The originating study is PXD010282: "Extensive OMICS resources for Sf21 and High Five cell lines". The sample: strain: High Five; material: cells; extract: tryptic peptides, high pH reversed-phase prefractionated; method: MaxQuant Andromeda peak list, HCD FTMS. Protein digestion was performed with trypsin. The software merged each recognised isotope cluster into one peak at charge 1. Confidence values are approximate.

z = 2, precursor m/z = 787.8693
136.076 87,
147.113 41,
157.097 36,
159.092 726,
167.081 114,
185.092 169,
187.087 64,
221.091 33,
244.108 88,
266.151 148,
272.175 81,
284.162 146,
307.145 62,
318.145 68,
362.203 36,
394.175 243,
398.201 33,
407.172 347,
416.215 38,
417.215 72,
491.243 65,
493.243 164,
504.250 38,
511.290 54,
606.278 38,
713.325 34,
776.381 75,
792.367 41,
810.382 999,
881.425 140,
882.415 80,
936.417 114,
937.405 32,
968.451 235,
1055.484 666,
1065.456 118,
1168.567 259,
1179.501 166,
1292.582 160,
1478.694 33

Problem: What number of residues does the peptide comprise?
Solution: Number of residues: 14.

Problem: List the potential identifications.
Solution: YGWLSSAPGYVSC(+57.02)K (confidence 99%)

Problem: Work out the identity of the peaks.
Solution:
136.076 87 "immonium Y",
147.113 41 "y1",
157.097 36 "unassigned",
159.092 726 "immonium W",
167.081 114 "unassigned",
185.092 169 "unassigned",
187.087 64 "unassigned",
221.091 33 "b2",
244.108 88 "int. GW",
266.151 148 "unassigned",
272.175 81 "unassigned",
284.162 146 "unassigned",
307.145 62 "y2",
318.145 68 "int. PGY",
362.203 36 "unassigned",
394.175 243 "y3",
398.201 33 "unassigned",
407.172 347 "b3",
416.215 38 "unassigned",
417.215 72 "int. PGYV",
491.243 65 "unassigned",
493.243 164 "y4",
504.250 38 "unassigned",
511.290 54 "unassigned",
606.278 38 "unassigned",
713.325 34 "y6",
776.381 75 "unassigned",
792.367 41 "y7-H2O",
810.382 999 "y7",
881.425 140 "y8",
882.415 80 "unassigned",
936.417 114 "unassigned",
937.405 32 "unassigned",
968.451 235 "y9",
1055.484 666 "y10",
1065.456 118 "unassigned",
1168.567 259 "y11",
1179.501 166 "unassigned",
1292.582 160 "unassigned",
1478.694 33 "unassigned"